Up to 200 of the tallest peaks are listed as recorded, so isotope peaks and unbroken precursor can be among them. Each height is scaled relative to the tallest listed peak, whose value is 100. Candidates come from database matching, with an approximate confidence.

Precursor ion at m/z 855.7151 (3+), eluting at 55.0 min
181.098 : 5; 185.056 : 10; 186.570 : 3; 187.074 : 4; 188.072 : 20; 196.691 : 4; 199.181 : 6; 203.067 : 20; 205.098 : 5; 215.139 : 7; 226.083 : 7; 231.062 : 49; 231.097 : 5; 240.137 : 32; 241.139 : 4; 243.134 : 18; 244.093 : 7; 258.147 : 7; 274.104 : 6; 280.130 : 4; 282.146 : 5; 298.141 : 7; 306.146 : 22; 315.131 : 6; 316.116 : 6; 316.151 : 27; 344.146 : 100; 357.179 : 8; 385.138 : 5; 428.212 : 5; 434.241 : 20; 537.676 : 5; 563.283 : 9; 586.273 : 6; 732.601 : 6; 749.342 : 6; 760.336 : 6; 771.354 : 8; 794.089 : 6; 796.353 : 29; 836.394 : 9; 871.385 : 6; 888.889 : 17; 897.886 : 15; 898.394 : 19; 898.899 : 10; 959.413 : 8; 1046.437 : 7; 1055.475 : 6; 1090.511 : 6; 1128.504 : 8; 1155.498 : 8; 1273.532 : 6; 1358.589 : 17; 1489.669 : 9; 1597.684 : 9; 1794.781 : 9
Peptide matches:
  DDIIENAPTTHTEEYSGEEKTW (secure, 99%)
Mods: none; Elemental formula: C110H161N27O44; Precursor error: +1.7 ppm; Backbone bonds with an ion: 12 of 21; Order not shown by the fragments: I4-E5, N6-A7, P8-H11, T12-E13, E14-Y15, G17-E18
Matched peaks: 344.146: b3; 231.062: b2; 240.137: internal EK-H2O; 316.151: a3; 306.146: y2; 434.241: y3; 203.067: a2; 898.394: y15^2 isotope; 243.134: internal IE; 1358.589: y11; 888.889: y15-H2O^2; 897.886: y15^2; 898.899: y15^2 2nd isotope; 836.394: y7; 563.283: y4; 1794.781: y15; 771.354: b7; 1128.504: y9; 357.179: internal IEN; 1046.437: y18-NH3^2; 215.139: internal IE-CO; 226.083: internal EN-H2O; 244.093: internal EN; 258.147: internal EK; 749.342: y6; 316.116: internal GEE; 274.104: internal SGE; 315.131: internal ENA; 586.273: b5; 231.097: internal TE; 428.212: internal IENA; 205.098: y1; 282.146: y4^2; 241.139: internal EK-H2O isotope; 187.074: internal GE

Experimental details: The sample under study is from Homo sapiens. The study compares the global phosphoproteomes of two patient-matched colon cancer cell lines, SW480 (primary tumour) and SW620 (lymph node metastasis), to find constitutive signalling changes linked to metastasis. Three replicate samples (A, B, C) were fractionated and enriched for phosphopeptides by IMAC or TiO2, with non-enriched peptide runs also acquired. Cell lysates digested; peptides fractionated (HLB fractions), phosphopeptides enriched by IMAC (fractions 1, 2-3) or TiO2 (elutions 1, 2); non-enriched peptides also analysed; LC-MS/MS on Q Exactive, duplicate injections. The sample: material: cultured colon cancer cells; method: Q Exactive LC-MS/MS. Spectra were acquired by HCD fragmentation.